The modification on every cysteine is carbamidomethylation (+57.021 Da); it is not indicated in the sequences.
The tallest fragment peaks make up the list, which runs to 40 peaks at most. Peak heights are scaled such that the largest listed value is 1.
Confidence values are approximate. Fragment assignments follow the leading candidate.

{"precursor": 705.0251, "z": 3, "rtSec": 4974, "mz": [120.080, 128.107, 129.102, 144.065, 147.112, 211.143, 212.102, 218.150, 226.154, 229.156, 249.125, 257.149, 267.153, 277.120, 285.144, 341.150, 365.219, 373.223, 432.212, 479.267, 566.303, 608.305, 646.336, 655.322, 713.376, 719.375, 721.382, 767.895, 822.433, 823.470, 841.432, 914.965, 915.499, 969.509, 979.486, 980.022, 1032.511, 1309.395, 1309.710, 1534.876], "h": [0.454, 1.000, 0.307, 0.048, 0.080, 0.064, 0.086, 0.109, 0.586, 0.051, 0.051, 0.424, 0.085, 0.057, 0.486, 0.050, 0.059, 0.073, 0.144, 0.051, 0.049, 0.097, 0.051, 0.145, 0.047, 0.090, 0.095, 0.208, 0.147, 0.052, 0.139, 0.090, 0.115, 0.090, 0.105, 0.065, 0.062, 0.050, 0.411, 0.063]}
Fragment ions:
- imm F, 120.080
- a1, 128.107
- y1-18, 129.102
- y1, 147.112
- internal PN, 212.102
- y2, 218.150
- internal PK, 226.154
- internal FT, 249.125
- a2, 257.149
- internal EF, 277.120
- b2, 285.144
- y3, 365.219
- internal FPK, 373.223
- b3, 432.212
- y4, 479.267
- y5, 608.305
- y11^2+, 655.322
- y12^2+, 719.375
- y6, 721.382
- y13^2+, 767.895
- y7, 822.433
- y14^2+, 841.432
- y15^2+, 914.965
- y8, 969.509
- y16^2+, 979.486
Leading candidate: [Acetyl]-LEFFPKPNEFTLENFAK
Certainty: near certain
Matched intensity: 80%
Cleavages seen: 14 of 16
From protein: Aromatase (CYP19A1, P11511)
Observed mass: 2112.053 Da
Residues the ladder does not order: P7-E9

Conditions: The sample analysed here came from Homo sapiens. The digesting enzyme was trypsin. Note that fragmentation was by HCD.